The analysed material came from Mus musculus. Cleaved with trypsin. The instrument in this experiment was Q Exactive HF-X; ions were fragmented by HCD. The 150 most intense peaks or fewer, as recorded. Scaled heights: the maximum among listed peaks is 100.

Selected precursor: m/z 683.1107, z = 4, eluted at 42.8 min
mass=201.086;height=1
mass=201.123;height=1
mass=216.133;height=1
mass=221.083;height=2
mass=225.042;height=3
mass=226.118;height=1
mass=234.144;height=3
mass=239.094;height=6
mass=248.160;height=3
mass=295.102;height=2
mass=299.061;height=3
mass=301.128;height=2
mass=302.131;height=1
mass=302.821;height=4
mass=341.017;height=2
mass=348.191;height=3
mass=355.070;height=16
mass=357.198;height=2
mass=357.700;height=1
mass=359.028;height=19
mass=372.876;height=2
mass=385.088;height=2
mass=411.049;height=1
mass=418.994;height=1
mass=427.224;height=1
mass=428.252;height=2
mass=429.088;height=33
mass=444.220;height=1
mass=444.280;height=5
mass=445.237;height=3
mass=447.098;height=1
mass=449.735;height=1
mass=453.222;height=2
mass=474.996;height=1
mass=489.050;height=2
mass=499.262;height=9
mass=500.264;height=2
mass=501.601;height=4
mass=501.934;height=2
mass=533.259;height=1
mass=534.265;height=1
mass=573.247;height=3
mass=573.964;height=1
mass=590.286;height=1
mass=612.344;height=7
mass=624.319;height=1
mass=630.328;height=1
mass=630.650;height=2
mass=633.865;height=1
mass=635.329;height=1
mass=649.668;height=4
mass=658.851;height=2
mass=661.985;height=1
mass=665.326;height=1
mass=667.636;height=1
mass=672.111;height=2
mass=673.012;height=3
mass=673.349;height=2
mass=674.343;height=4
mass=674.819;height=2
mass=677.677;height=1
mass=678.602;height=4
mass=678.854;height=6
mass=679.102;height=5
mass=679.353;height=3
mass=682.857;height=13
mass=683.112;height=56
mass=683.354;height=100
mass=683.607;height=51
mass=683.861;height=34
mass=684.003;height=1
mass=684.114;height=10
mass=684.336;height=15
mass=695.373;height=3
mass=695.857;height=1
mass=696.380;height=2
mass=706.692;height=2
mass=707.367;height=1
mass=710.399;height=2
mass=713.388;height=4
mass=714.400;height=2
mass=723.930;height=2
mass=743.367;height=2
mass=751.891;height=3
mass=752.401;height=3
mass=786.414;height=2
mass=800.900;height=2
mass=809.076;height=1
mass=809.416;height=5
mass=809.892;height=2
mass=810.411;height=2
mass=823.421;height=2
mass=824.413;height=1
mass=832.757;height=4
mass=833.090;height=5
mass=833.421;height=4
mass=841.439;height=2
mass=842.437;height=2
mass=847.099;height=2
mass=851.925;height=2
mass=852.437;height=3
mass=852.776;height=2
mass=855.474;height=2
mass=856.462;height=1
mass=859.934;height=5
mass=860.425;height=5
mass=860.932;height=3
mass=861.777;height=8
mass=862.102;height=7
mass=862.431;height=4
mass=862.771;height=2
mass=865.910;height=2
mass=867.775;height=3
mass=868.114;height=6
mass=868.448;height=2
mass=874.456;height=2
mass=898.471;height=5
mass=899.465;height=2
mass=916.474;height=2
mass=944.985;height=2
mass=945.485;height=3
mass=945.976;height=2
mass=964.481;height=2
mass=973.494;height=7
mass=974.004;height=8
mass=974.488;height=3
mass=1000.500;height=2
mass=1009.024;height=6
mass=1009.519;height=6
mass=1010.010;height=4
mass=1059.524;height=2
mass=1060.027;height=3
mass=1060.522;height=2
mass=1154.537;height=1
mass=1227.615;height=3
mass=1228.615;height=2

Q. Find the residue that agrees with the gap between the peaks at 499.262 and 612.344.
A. The peaks are 113.082 apart, matching leucine or isoleucine (L/I) with residue mass 113.084.

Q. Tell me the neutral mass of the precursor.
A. 2728.414 Da [(m/z − 1.00728) × 4].

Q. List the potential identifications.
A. RVQDLTAGGITDIGSERRPEATTASK
Certainty: firm

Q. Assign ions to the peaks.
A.
216.133 → y2-H2O
234.144 → y2
302.131 → internal EAT
348.191 → b6-H2O(2+)
357.198 → b6(2+)
357.700 → b6(2+) isotope
372.876 → y10(3+)
449.735 → b9(2+)
499.262 → b4
500.264 → b4 isotope
501.601 → y14(3+)
501.934 → y14(3+) isotope
612.344 → b5
630.328 → y18(3+)
673.012 → y20(3+)
673.349 → y20(3+) isotope
678.602 → p-H2O(4+)
678.854 → p-NH3(4+)
679.102 → p-NH3(4+) isotope
679.353 → p-NH3(4+) 2nd isotope
695.373 → b6-H2O
696.380 → b6-H2O isotope
706.692 → y21(3+)
707.367 → y7
713.388 → b6
751.891 → y14(2+)
786.414 → y8-H2O
800.900 → y15-NH3(2+)
809.076 → b23(3+)
809.416 → y15(2+)
824.413 → b8-NH3
832.757 → b24(3+)
833.090 → b24(3+) isotope
833.421 → b24(3+) 2nd isotope
841.439 → b8
842.437 → b8 isotope
859.934 → y16(2+)
861.777 → b25(3+)
898.471 → b9
916.474 → y17(2+)
944.985 → y18(2+)
945.485 → y18(2+) isotope
964.481 → y19-H2O(2+)
973.494 → y19(2+)
974.004 → y19(2+) isotope
1000.500 → y20-NH3(2+)
1009.024 → y20(2+)
1009.519 → y20(2+) isotope
1059.524 → y21(2+)
1060.027 → y21(2+) isotope
1060.522 → y21(2+) 2nd isotope
1227.615 → b12
1228.615 → b12 isotope

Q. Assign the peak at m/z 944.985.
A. m/z 944.985 is identified as y18(2+), representing the last 18 residues (GITDIGSERRPEATTASK), charge 2+.